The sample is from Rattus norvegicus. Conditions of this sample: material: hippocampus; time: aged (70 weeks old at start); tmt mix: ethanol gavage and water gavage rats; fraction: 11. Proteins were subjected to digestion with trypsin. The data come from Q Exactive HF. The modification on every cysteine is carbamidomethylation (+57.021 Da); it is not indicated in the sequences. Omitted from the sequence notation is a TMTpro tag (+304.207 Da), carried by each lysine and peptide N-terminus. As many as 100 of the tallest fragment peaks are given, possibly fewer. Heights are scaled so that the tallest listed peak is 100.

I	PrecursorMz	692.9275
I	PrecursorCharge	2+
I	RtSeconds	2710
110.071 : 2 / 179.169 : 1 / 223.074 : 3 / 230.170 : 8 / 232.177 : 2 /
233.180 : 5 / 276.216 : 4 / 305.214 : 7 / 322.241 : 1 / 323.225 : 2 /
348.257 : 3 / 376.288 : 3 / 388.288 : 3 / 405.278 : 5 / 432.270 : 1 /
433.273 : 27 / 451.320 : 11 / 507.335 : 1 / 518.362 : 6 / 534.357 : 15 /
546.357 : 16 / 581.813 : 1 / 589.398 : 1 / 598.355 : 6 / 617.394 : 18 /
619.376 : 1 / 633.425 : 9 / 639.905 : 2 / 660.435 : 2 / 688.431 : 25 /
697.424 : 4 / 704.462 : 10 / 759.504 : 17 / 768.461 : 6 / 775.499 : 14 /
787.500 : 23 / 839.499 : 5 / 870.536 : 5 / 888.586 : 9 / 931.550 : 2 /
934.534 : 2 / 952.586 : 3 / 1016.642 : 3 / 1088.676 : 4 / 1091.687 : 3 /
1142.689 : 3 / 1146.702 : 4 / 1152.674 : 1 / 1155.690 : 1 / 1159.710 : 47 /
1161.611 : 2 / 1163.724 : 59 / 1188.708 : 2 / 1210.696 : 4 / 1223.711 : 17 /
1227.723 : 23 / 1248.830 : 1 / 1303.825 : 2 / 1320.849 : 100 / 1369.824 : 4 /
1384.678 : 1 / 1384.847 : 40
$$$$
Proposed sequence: QIAAVM[Oxidation]K [confident]
Mods: oxidation on M6
Monoisotopic mass: 1383.8405 Da
Error: -0.0 ppm
Explained intensity: 47%
Bonds covered: 6 of 6
From protein: Aspartate aminotransferase, cytoplasmic (Got1, P13221)
Stretches of unproven order: none
Annotation: 451.32: y1 | 598.36: y2 | 697.42: y3 | 768.46: y4 | 839.50: y5 | 952.59: y6 | 433.27: b1 | 546.36: b2 | 617.39: b3 | 688.43: b4 | 787.50: b5 | 934.53: b6 | 534.36: y2-CH4SO | 633.43: y3-CH4SO | 704.46: y4-CH4SO | 775.50: y5-CH4SO | 888.59: y6-CH4SO | 870.54: b6-CH4SO | 405.28: a1 | 518.36: a2 | 589.40: a3 | 660.44: a4 | 759.50: a5 | 1384.85: parent | 305.21: cleaved tag